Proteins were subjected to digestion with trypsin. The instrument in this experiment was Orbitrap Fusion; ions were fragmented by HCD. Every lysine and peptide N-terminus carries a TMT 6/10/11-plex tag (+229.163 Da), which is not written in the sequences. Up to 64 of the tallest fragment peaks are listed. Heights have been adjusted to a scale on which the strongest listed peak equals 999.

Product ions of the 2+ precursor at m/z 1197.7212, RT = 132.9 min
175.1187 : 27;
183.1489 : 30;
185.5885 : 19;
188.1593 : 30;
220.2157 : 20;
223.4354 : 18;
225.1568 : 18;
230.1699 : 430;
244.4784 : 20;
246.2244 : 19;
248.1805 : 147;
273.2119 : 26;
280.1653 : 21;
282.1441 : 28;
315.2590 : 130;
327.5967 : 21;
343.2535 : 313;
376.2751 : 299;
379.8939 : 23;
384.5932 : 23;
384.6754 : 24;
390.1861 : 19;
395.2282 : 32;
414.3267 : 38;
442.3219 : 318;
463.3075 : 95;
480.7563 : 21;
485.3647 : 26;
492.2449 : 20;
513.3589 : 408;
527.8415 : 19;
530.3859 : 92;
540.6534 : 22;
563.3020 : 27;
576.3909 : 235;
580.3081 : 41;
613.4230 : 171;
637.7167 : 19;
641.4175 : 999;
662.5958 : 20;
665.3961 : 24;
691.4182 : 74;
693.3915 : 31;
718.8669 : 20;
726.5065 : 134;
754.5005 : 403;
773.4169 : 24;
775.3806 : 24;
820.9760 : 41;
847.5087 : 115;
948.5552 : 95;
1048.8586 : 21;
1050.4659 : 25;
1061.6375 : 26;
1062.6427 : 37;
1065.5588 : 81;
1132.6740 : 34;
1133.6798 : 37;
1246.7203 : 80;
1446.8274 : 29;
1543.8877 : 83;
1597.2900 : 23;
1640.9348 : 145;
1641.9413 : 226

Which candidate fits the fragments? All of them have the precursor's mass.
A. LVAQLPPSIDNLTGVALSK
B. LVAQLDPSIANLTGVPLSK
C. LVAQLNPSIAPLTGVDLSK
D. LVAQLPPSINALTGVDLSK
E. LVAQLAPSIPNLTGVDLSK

D - LVAQLPPSINALTGVDLSK. A count of matched b and y ions gives 13 for A, 10 for B, 14 for C, 18 for D and 14 for E.

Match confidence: confident, 99%
Fragment annotation: [(230.1699, "intact tag"), (282.1441, "int PPS"), (315.2590, "a1"), (343.2535, "b1"), (376.2751, "y1"), (395.2282, "int LPPS"), (414.3267, "a2"), (442.3219, "b2"), (463.3075, "y2"), (485.3647, "a3"), (513.3589, "b3"), (576.3909, "y3"), (580.3081, "int PPSINA"), (613.4230, "a4"), (641.4175, "b4"), (691.4182, "y4"), (726.5065, "a5"), (754.5005, "b5"), (820.9760, "y14++"), (847.5087, "y6"), (948.5552, "y7"), (1061.6375, "y8"), (1132.6740, "y9"), (1133.6798, "y9 13C"), (1246.7203, "y10"), (1446.8274, "y12"), (1543.8877, "y13"), (1640.9348, "y14"), (1641.9413, "y14 13C")]